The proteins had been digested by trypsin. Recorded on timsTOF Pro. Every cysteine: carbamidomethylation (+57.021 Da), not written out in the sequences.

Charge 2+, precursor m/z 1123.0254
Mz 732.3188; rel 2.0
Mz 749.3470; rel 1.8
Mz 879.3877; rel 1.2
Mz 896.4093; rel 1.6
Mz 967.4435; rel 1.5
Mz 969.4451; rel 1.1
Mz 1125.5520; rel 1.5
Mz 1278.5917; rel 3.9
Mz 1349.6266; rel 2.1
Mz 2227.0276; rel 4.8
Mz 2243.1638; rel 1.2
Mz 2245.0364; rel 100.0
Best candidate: QEGGYTLFAPTDEAFAGLSDR
Estimated probability: 60%
Could also be: other 40%
Ions assigned:
732.3188,b7-NH3
749.3470,b7
879.3877,b8-NH3
896.4093,b8
967.4435,b9
1278.5917,y12
1349.6266,y13
2245.0364,p